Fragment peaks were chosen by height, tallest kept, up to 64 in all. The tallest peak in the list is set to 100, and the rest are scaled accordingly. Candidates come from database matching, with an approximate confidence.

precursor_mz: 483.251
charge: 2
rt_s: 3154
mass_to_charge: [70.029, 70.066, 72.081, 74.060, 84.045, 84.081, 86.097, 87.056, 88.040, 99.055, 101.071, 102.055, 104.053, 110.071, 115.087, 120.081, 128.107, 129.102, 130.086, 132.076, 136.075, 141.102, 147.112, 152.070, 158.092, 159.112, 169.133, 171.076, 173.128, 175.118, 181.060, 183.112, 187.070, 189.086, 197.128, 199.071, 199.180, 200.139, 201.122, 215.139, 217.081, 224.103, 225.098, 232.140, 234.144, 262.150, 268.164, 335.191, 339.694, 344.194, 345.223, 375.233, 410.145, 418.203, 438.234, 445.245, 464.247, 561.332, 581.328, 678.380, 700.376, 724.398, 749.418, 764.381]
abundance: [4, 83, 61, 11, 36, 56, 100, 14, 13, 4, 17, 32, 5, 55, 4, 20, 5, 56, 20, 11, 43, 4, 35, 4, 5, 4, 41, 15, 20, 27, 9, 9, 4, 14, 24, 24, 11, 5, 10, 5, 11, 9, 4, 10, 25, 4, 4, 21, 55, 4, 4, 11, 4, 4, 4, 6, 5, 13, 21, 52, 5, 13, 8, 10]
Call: ESAPVFTSK
Chance of being right: 99%
Mods: none
Protein match: 4-hydroxybenzoate polyprenyltransferase, mitochondrial (COQ2, P32378)
Neutral mass: 964.487 Da
Order not fixed by the main ion series: E1-S2, V5-F6
Identified fragments: 70.066 (imm. P), 72.081 (imm. V), 74.060 (imm. T), 84.045 (imm. E-H2O), 84.081 (imm. K-NH3), 102.055 (a1+), 120.081 (imm. F), 129.102 (y1-H2O+), 130.086 (y1-NH3+), 147.112 (y1+), 189.086 (a2+), 199.071 (b2-H2O+), 217.081 (b2+), 234.144 (y2+), 268.164 (internal APV), 335.191 (y3+), 339.694 (y6++), 344.194 (internal PVF), 445.245 (internal PVFT), 464.247 (y4-H2O+), 581.328 (y5+), 678.380 (y6+), 749.418 (y7+)

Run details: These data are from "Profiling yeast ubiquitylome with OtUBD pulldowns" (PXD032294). The sample originates from Saccharomyces cerevisiae. The study tests an affinity resin built from a high-affinity ubiquitin-binding domain (OtUBD) for enriching ubiquitylated proteins from budding yeast lysates. One experiment compares OtUBD resin with a control resin under native and denaturing lysis. A second compares OtUBD-enriched ubiquitylomes of wild-type yeast with E3 ligase deletion strains (bre1Δ, pib1Δ) by label-free quantitation. Recorded for this sample: material: whole cell lysate, affinity pulldown eluate; medium: YPD; time: mid-exponential phase. Digestion was done with trypsin. MS/MS acquired on Q Exactive.